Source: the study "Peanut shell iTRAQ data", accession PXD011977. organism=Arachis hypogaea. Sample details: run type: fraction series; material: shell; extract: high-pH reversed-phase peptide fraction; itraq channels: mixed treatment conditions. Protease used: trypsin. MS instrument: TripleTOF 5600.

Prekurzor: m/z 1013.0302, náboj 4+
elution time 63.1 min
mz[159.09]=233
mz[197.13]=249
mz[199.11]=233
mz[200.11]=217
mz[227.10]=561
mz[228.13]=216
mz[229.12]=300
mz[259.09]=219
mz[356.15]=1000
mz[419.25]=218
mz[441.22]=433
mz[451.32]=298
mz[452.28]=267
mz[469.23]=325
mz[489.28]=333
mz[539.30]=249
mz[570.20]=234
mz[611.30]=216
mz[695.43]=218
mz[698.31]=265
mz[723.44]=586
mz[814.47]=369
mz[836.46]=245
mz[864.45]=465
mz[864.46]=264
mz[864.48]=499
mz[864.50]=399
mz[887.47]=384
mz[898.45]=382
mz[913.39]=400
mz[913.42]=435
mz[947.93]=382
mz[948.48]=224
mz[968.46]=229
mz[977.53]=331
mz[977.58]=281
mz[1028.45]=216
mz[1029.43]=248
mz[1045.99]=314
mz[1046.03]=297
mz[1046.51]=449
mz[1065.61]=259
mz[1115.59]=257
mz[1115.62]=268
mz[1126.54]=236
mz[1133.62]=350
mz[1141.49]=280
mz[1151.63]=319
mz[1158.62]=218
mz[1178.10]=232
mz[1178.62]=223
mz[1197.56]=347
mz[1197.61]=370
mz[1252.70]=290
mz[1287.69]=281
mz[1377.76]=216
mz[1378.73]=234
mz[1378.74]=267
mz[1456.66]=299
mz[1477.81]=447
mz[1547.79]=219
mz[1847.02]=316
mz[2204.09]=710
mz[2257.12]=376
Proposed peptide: (+304.21)-FSPEVISSVQVAAQVLPVPEVISDILNGNWDHER 60%
Assigned peaks: b(5) = 864.48, b(11) = 1477.81, y(3) = 441.22, y(7) = 913.39, b(8)-H2O = 1133.62, b(8) = 1151.63, b(15) = 1847.02, b(10) = 1378.74, b(1) = 452.28